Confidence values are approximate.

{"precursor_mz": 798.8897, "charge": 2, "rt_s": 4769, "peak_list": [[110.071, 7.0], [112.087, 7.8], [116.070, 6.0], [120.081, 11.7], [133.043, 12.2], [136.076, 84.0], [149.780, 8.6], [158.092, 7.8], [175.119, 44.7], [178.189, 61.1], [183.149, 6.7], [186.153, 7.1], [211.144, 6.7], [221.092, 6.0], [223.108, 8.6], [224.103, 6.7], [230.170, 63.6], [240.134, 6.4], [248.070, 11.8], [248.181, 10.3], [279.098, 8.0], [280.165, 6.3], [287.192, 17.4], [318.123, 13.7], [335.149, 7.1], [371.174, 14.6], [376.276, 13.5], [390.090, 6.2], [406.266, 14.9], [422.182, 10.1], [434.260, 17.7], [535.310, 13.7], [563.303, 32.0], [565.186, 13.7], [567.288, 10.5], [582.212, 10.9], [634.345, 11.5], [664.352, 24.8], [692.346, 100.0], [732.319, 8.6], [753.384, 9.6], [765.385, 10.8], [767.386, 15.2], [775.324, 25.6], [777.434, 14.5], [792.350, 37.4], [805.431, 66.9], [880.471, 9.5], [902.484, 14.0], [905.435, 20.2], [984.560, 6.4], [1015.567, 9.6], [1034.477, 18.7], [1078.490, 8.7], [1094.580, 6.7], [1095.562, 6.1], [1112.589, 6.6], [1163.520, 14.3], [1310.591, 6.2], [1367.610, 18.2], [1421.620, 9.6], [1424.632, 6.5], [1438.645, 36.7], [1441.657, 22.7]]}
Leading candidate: [TMT6plex]-GFEELPLC[Carbamidomethyl]SC[Carbamidomethyl]R, probability 99%
Elemental formula: C65[13C]4H110N17[15N]O21S2
Mass error: +0.6 ppm
Backbone bonds with an ion: 10 of 10
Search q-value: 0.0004
From protein: Histone-lysine N-methyltransferase EHMT2 (EHMT2, Q96KQ7)
Residues: 419-429
Protein's organism: Homo sapiens
Ions assigned:
imm R-NH3: 112.087
imm F: 120.081
imm C(cam): 133.043
y1-NH3: 158.092
y1: 175.119
internal LP-CO: 183.149
internal LP: 211.144
cleaved tag: 230.170
internal C[Carbamidomethyl]S: 248.070
b1: 287.192
y2-NH3: 318.123
y2: 335.149
internal PLC[Carbamidomethyl]: 371.174
a2: 406.266
y3: 422.182
b2: 434.260
a3: 535.310
b3: 563.303
y4-NH3: 565.186
y4: 582.212
a4: 664.352
b4: 692.346
y6-NH3: 775.324
a5: 777.434
y6: 792.350
b5: 805.431
b6: 902.484
y7: 905.435
b7: 1015.567
y8: 1034.477
y9: 1163.520
y10: 1310.591

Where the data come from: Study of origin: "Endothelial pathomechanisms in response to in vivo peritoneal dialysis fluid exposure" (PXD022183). The sample was obtained from Homo sapiens. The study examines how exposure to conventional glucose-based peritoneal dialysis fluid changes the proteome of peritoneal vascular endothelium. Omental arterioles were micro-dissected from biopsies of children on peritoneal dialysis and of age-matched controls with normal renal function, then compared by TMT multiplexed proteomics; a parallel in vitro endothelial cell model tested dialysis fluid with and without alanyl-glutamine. The proteins were cleaved with trypsin. Instrument: Q Exactive; fragmentation: HCD.